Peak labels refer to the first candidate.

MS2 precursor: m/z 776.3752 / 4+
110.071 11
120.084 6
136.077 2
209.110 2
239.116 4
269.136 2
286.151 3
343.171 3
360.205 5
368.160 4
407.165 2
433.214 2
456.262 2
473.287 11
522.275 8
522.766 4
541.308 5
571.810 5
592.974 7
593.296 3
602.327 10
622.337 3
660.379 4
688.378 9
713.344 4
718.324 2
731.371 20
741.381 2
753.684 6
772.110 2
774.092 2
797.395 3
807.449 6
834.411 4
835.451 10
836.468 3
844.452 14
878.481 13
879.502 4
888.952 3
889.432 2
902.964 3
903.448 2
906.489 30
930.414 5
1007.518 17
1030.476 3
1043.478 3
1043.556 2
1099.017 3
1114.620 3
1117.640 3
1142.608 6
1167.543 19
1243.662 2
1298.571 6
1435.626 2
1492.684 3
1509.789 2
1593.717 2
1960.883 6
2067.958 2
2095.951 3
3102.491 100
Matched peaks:
360.205,y4
473.287,y5
602.327,y6
731.371,y7
844.452,y8
1007.518,y9
1167.543,y10
1298.571,y11
1435.626,y12
718.324,y12²⁺
1492.684,y13
1593.717,y14
930.414,y16²⁺
1960.883,y17
1030.476,y18²⁺
1099.017,y19²⁺
286.151,b2
541.308,b5
688.378,b6
835.451,b7
906.489,b8
1043.556,b9
522.275,b9²⁺
1142.608,b10
571.810,b10²⁺
1243.662,b11
622.337,b11²⁺
1509.789,b13
834.411,b15²⁺
902.964,b16²⁺
2095.951,b18
753.684,b19³⁺
343.171,y4-NH3
456.262,y5-NH3
713.344,y7-H2O
797.395,b14-NH3²⁺
807.449,a7
1114.620,a10
2067.958,a18
772.110,parent-NH3⁴⁺
3102.491,parent
239.116,internal TH
368.160,internal THE
110.071,immonium H
120.084,immonium F
136.077,immonium Y
Ranked matches:
- REIAAFFAHVTHETGHMC(+57.02)YIEEIGGAR - confident
Monoisotopic mass: 3101.4600 Da | Precursor mass error: +3.8 ppm | Matched intensity: 86% | Backbone bonds with an ion: 19 of 26 | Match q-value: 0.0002 | Stretches of unproven order: R1-E2, I3-A5, H12-E13, G24-R27

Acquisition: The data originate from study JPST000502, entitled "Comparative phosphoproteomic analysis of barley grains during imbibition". Conditions of this sample: organism: Hordeum vulgare; strain: Golden Promise; material: embryo; extract: phosphopeptide enrichment (HAMMOC, titania). The enzyme used for digestion was trypsin. Instrument = TripleTOF 5600.